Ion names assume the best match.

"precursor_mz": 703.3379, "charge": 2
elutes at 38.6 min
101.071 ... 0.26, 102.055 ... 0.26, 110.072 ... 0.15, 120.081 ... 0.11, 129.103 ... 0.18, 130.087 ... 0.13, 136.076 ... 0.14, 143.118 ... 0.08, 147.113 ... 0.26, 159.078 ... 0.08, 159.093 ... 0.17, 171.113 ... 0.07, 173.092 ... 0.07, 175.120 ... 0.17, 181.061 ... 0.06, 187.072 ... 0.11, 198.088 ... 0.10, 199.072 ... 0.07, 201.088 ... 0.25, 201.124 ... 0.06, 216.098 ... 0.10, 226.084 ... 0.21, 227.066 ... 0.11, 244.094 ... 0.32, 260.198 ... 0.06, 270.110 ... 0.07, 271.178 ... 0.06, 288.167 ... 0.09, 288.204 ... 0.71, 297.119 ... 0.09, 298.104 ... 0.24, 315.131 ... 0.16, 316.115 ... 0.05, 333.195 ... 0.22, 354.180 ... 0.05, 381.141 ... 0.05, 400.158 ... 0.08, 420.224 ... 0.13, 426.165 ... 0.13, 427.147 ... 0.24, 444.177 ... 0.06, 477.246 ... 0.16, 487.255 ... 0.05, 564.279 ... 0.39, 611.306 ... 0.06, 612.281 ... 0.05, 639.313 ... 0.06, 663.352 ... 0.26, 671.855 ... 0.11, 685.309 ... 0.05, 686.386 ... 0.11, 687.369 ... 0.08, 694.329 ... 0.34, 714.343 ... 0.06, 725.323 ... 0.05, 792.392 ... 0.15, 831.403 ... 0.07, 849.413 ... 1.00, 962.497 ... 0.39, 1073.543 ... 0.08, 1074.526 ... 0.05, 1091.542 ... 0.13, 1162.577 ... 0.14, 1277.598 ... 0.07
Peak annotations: 147.113 y1 +K; 333.195 y2 +W; 420.224 y3 +S; 477.246 y4 +G; 564.279 y5 +S; 663.352 y6 +V; 792.392 y7 +E; 849.413 y8 +G; 962.497 y9 +L; 1091.542 y10 +E; 1162.577 y11 +A; 1277.598 y12 +D; 639.313 y12++; 244.094 b2 +QD; 315.131 b3 +A; 444.177 b4 +E; 129.103 y1-H2O; 130.087 y1-NH3; 831.403 y8-H2O; 1073.543 y10-H2O; 1074.526 y10-NH3; 226.084 b2-H2O; 227.066 b2-NH3; 297.119 b3-H2O; 298.104 b3-NH3; 426.165 b4-H2O; 427.147 b4-NH3; 101.071 a1; 216.098 a2; 694.329 parent-H2O++; 143.118 internal-LG-CO; 159.078 internal-DA-CO; 171.113 internal-LG; 173.092 internal-AE-CO; 187.072 internal-DA; 201.088 internal-AE; 316.115 internal-DAE; 102.055 immonium E; 159.093 immonium W
Call: QDAELGEVSGSWK 0.99
Elemental formula: C60H92N16O23; Monoisotopic mass: 1404.6521 Da; Error: +6.5 ppm; Explained intensity: 73%; Backbone bonds with an ion: 12 of 12; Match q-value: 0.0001; Organism: Saccharomyces cerevisiae; Residues the ladder does not order: none

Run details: The biological source of the sample is Saccharomyces cerevisiae. Sample details: material: mitochondria; genotype: fmp40 deletion; method: Orbitrap Exploris 480, DDA positive mode. Protein digestion was performed with trypsin. Fragmented using HCD.